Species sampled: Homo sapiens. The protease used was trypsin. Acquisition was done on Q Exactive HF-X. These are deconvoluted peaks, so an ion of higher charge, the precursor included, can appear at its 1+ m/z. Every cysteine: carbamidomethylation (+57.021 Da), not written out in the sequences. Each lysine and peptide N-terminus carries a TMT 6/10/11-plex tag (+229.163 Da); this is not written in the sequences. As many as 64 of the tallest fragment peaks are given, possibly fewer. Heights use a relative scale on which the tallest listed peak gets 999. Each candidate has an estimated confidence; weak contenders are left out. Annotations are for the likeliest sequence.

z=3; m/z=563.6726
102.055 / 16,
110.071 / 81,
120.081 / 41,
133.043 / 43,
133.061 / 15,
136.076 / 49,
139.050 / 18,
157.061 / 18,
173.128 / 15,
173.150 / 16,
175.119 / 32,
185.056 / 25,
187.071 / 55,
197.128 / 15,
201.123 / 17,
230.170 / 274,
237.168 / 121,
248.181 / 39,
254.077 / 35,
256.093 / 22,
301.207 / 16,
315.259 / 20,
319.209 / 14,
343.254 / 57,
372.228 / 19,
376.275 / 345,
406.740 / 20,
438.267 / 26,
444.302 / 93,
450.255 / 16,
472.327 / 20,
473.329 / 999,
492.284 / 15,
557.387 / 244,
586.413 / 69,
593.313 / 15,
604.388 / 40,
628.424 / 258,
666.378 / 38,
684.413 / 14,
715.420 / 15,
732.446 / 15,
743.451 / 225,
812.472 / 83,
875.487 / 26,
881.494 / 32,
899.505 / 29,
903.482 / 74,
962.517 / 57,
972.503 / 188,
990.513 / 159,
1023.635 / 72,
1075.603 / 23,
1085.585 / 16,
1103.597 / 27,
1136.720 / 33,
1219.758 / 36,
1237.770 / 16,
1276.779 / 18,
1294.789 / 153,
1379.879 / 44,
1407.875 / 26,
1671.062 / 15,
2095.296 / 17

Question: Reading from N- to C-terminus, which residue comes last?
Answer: Lysine, written K.

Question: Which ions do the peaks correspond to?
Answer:
y1: 376.275
y2: 473.329
y2++: 237.168
y3: 586.413
b1: 343.254
b2: 444.302
b3: 557.387
b4: 628.424
b5: 743.451
b6: 903.482
b7: 990.513
b8: 1103.597
b7-H2O: 972.503
b8-H2O: 1085.585
a1: 315.259
a6: 875.487
a7: 962.517
a8: 1075.603
int SL-CO: 173.128
int AD: 187.071
int SL: 201.123
immonium C(cam): 133.043
intact tag: 230.170

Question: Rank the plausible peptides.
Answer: LTLADCSLLPK
Est. probability: 99%

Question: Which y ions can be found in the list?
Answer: y1, y2 and y3.

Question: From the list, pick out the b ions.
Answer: b1, b2, b3, b4, b5, b6, b7 and b8.